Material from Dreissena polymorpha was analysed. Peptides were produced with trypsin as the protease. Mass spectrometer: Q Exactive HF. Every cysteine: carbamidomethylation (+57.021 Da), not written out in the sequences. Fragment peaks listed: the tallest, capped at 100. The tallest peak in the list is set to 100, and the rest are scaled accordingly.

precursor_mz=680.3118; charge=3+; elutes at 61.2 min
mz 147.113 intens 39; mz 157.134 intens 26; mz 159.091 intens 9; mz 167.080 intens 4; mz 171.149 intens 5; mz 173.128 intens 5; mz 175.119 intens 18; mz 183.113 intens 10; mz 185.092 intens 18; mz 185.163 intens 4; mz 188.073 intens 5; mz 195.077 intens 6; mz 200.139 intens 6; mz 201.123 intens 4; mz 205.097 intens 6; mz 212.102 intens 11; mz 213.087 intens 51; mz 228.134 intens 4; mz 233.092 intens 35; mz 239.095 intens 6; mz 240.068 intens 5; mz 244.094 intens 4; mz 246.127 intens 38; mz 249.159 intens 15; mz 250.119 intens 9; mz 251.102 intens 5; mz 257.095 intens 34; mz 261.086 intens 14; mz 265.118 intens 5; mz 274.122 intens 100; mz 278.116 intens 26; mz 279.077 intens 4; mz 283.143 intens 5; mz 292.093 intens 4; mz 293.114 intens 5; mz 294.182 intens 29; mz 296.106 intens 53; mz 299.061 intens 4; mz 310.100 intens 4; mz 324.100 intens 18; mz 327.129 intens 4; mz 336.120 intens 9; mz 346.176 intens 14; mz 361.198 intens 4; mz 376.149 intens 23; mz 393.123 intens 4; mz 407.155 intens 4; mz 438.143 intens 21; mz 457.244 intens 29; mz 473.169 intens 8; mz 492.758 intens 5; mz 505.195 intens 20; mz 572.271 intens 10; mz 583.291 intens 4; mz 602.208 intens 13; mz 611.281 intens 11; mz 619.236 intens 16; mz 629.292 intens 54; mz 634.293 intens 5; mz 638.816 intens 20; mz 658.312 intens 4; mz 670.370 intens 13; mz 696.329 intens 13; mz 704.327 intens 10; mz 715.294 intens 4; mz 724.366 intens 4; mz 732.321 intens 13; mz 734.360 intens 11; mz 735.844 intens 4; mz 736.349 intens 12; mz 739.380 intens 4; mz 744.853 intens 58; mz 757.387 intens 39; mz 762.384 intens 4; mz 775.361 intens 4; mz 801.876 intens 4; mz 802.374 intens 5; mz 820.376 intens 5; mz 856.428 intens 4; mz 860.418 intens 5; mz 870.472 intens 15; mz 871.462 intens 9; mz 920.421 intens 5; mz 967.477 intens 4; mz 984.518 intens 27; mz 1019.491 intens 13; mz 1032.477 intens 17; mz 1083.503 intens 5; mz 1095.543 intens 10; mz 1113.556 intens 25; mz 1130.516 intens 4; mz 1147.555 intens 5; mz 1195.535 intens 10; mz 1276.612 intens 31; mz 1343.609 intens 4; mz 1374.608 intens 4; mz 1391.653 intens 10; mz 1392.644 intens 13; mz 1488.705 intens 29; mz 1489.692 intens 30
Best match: LCYNPDYENLKGDYFK (confidence 99%)
PTMs: only the fixed ones; Formula: C93H131N21O29S; Monoisotopic mass: 2037.9142 Da; Precursor mass error: -0.3 ppm; Matched intensity: 67%; Cleavages seen: 14 of 15; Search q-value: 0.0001; From protein: glutathione transferase (DPMN_000426, A0A9D4MI44); Position in protein: 88-103; Precursor neutral mass: 2037.914 Da; Order taken from the database: L1-C2
Peak assignments:
ion	m/z
y1	147.113
int. PD-28	185.092
int. NL-28	200.139
int. NP	212.102
int. PD	213.087
int. NL	228.134
int. EN	244.094
a2	246.127
int. YN-28	250.119
int. YE-28	265.118
b2	274.122
int. YN	278.116
int. YE	293.114
y2	294.182
int. CY-28	296.106
int. CY	324.100
int. NPD	327.129
int. GDY	336.120
int. PDY	376.149
int. YEN	407.155
int. CYN	438.143
y3	457.244
y8^2	492.758
int. PDYE	505.195
y4	572.271
y5-18	611.281
int. PDYEN	619.236
y5	629.292
y10^2	638.816
y11^2	696.329
int. PDYENL	732.321
y12-18^2	735.844
y6-18	739.380
y12^2	744.853
y6	757.387
y13^2	801.876
y13^2 M+1	802.374
y7	870.472
y8	984.518
y9-18	1095.543
y9	1113.556
y10	1276.612
y11-17	1374.608
y11	1391.653
y11 M+1	1392.644
y12	1488.705